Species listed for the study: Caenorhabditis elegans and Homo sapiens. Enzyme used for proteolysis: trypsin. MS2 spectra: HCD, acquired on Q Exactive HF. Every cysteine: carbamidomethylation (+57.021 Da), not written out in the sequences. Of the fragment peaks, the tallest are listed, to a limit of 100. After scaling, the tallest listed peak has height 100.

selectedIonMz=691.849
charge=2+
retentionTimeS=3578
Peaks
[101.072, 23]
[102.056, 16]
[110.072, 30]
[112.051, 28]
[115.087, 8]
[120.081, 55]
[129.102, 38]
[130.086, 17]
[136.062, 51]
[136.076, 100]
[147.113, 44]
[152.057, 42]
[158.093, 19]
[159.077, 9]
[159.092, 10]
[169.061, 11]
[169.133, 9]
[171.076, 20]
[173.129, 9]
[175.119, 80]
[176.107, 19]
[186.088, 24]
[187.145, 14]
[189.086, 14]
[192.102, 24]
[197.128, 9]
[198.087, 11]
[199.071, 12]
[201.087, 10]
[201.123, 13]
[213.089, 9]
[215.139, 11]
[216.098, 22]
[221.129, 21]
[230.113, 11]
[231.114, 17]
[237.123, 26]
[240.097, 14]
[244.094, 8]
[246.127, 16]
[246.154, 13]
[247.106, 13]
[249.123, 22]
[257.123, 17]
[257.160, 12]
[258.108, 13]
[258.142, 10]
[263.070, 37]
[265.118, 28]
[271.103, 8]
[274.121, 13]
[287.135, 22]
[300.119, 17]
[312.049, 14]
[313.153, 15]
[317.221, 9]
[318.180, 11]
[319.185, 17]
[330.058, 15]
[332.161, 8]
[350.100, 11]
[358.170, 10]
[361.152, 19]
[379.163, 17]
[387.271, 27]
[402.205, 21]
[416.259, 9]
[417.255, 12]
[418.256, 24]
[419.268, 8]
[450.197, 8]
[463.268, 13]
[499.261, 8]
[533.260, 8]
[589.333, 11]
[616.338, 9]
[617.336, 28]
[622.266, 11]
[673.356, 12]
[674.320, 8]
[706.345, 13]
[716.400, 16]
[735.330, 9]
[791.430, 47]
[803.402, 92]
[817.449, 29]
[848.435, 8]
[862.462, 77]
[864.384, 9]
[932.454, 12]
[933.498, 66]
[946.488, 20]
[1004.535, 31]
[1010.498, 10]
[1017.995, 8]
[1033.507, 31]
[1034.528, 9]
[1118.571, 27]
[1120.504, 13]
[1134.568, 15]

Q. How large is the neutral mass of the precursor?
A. With 1.00728 as the proton mass, (m/z − 1.00728) × 2 = 1381.683 Da.

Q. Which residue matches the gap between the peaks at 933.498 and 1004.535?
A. Gap: 71.037 | Match: alanine (A) | Residue mass: 71.037

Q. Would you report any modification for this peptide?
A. No, none.

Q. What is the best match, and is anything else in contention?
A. YTNAAATTSDIVR
Conf.: 0.99

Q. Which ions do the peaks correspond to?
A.
ion	m/z
imm. Y	136.076
y1-17	158.093
y1	175.119
a2	237.123
b2-18	247.106
int NAA	257.123
y2-17	257.160
b2	265.118
int TNA	287.135
int TNAA	358.170
b3-18	361.152
b3	379.163
y3	387.271
b4	450.197
y5	589.333
y6-17	673.356
y7	791.430
y8	862.462
y9	933.498
y10	1004.535
y11	1118.571

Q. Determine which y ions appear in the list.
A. y1, y3, y5, y7, y8, y9, y10 and y11.

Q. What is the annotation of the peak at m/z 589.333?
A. m/z 589.333 is assigned as y5, that is, the last 5 residues (SDIVR), charge 1+.

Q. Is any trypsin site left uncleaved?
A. Missed cleavages: none.

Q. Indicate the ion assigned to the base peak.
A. At m/z 136.076 the ion is imm. Y, which denotes the immonium ion of tyrosine.